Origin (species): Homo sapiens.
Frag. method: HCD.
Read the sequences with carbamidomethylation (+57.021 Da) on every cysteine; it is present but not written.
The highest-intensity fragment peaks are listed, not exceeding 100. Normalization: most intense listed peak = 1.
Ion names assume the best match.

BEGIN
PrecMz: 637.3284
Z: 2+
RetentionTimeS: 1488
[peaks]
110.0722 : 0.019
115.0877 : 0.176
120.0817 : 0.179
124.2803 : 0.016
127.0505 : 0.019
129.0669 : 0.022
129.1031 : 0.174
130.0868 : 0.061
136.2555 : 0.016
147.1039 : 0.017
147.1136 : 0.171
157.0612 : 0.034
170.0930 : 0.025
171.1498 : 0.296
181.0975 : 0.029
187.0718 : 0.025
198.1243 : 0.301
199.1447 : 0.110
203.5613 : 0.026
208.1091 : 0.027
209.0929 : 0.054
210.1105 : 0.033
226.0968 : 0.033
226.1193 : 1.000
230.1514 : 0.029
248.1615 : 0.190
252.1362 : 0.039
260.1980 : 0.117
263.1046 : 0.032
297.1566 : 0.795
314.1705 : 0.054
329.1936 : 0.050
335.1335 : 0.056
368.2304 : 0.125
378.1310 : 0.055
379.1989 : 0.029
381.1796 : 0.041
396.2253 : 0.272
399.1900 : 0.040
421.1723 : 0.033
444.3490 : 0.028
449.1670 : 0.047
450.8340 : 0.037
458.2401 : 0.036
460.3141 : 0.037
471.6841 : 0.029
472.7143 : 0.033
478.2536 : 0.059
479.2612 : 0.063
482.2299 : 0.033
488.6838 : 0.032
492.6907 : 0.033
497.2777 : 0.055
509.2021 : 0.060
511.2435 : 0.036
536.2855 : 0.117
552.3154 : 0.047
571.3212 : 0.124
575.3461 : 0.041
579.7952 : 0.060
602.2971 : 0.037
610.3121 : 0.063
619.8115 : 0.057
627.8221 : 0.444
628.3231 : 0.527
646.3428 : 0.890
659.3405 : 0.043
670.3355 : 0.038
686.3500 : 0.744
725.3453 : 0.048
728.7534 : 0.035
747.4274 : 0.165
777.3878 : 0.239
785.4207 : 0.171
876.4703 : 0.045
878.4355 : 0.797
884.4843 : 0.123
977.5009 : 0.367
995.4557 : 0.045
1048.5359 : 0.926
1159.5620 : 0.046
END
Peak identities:
mz,ion
129.10,y1-H2O
130.09,y1-NH3
147.11,y1
198.12,a2
208.11,b2-H2O
209.09,b2-NH3
226.12,b2
230.15,y2-H2O
248.16,y2
297.16,b3
368.23,a4
379.20,b4-NH3
396.23,b4
399.19,internal PATE
478.25,y4
479.26,b5-H2O
497.28,b5
579.80,y11-H2O 2+
646.34,y6
777.39,y7
878.44,y8
977.50,y9
1048.54,y10
1159.56,y11-NH3
Best match: PQAVTMPATETK (very strong)
Modifications: none
Theoretical neutral mass: 1272.6384 Da
Species: Homo sapiens
Measured neutral mass: 1272.642 Da
Residues whose order the peaks leave open: P1-Q2, P7-A8, T9-E10